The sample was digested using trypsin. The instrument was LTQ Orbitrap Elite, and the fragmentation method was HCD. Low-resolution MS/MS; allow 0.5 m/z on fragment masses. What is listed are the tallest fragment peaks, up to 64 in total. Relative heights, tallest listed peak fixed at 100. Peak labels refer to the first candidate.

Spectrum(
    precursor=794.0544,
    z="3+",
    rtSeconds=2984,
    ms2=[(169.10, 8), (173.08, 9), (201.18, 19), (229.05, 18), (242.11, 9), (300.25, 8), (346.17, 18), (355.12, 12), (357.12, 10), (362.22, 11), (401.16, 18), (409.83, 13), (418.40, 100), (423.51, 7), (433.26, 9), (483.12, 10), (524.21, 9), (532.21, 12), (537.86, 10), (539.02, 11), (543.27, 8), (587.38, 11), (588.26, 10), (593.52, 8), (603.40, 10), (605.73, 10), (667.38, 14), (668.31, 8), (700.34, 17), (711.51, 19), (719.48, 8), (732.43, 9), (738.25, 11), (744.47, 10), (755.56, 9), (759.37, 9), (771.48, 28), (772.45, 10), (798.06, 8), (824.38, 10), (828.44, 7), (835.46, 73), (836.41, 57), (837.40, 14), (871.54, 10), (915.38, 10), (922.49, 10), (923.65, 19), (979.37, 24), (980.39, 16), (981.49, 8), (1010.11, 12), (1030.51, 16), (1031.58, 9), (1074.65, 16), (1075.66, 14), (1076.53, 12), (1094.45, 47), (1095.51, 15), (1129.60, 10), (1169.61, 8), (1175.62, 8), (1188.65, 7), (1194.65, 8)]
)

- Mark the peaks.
  362.22 is y3 +NTK; 433.26 is y4 +A; 667.38 is y6 +SM[Oxidation]; 738.25 is y7 +A; 835.46 is y8 +P; 418.40 is y8^2+; 922.49 is y9 +S; 979.37 is y10 +G; 1094.45 is y11 +D; 711.51 is y14^2+ +DLV; 201.18 is b2 +IS; 532.21 is b5 +YPA; 1074.65 is b9; 1010.11 is b19^2+; 346.17 is b3-H2O; 700.34 is b6-H2O; 828.44 is b7-H2O; 1169.61 is b10-H2O; 173.08 is a2; 668.31 is y6 M+1; 980.39 is y10 M+1; 1095.51 is y11 M+1

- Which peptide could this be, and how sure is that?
  ISYPAWQIDLVDGSPASM[Oxidation]ANTK (99%)